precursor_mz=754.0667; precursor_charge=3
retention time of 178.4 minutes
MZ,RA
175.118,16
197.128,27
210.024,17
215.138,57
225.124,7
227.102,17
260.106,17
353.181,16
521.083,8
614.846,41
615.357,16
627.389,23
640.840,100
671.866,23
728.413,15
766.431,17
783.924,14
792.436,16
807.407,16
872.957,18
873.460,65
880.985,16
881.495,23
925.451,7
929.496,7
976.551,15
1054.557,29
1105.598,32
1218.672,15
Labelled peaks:
175.118: y1
627.389: y5
976.551: y8
1105.598: y9
1218.672: y10
766.431: y13^2
880.985: y15^2
225.124: b2-H2O
353.181: b3-H2O
215.138: a2
881.495: y15^2 M+1
Rank 1: EIQETQAELIETTFPKLNR
Certainty: 0.90
Next best: n/a
Modified residues: none
Precursor error: +1.6 ppm
Backbone bonds with an ion: 7 of 18
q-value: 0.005
From protein: D-2-hydroxyglutarate dehydrogenase (ydiJ, Q88EH0)
Protein positions: 218-236
Taxon: Pseudomonas putida
Measured neutral mass: 2259.178 Da
Order not fixed by the main ion series: E1-E4, T5-Q6, A7-L9, T12-F14, P15-N18

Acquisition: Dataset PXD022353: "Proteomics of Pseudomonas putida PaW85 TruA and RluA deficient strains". The specimen is from Pseudomonas putida KT2440. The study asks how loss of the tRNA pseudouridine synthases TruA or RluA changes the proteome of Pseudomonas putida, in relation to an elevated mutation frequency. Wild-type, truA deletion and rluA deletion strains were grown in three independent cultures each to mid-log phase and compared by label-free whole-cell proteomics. The sample: strain: PaW85 (KT2440 isogenic); material: whole cells; genotype: truA deletion; medium: M9 glucose + casamino acids; time: mid-log phase. The peptides come from proteins digested with trypsin. MS/MS acquired on LTQ Orbitrap XL.